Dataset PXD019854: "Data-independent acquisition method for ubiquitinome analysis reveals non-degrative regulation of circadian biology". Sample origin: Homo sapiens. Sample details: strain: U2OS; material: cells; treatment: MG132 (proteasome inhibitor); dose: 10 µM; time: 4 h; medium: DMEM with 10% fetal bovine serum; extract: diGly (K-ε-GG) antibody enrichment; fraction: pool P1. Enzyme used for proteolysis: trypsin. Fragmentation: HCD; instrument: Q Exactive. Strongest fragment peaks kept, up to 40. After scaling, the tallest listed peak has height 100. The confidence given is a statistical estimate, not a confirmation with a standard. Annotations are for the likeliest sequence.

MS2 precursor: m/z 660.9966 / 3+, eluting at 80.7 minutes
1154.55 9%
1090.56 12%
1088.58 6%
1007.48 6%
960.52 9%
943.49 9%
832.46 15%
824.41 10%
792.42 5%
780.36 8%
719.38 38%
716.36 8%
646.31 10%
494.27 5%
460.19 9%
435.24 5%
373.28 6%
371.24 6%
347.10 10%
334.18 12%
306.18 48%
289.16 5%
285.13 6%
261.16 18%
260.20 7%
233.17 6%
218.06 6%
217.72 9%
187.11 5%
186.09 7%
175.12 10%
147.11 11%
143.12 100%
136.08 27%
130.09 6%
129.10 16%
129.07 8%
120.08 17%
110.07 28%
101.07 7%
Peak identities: imm(H) (110.07); imm(F) (120.08); imm(Y) (136.08); a1 (143.12); y1 (175.12); internal HF (285.13); a2 (306.18); b2 (334.18); y3-CH4SO (371.24); y3 (435.24); y10 2+ (646.31); y6-CH4SO (716.36); y6 (780.36); y14-CH4SO 2+ (792.42); y14 2+ (824.41); y8-CH4SO (943.49); y8 (1007.48); y9-CH4SO (1090.56); y9 (1154.55)
ID: (+57.02)-LYVGSLHFNITEDM(+15.99)LR
P(correct): 0.40
Lower-ranked matches: another sequence or form, probability 0.60
Measured neutral mass: 1979.968 Da